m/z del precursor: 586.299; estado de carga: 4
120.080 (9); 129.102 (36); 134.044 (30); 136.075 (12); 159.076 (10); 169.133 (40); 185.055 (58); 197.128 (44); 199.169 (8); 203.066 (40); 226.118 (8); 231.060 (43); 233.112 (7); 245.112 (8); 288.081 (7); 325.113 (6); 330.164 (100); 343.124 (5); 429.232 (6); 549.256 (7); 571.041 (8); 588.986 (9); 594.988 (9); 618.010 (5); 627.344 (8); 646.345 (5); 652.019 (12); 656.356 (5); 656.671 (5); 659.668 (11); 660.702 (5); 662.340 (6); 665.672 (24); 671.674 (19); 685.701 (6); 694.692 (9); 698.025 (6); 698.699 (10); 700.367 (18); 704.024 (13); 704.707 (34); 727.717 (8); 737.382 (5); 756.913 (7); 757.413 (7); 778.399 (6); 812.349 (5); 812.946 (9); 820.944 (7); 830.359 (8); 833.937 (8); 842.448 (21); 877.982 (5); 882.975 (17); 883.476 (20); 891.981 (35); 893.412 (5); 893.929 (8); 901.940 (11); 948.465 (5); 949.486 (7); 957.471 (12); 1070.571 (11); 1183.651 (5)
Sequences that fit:
  DDGTGQKQIWRIEGSNKVPVD	99%
Share of listed intensity explained: 51% | Bonds covered: 10 of 20 | Observed mass: 2341.167 Da | Order taken from the database: G5-K7, W10-K17
Annotated peaks: 330.164 y3+; 197.128 internal-VP; 231.060 b2+; 169.133 internal-VP-CO; 203.066 a2+; 704.707 y19+++; 134.044 y1+; 671.674 b18+++; 700.367 y12++; 704.024 b19+++; 957.471 b17++; 652.019 y17+++; 159.076 internal-GT; 830.359 b8+; 288.081 b3+; 757.413 y13++ iso1; 756.913 y13++; 233.112 y2+; 820.944 y14++; 429.232 y4+; 685.701 y18+++; 812.349 b8-H2O+; 948.465 b17-H2O++

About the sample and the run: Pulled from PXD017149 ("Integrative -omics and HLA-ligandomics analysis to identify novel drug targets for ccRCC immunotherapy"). Species: Homo sapiens. No digest: the peptides were measured without adding a protease. Fragmentation by HCD; spectra measured on LTQ Orbitrap.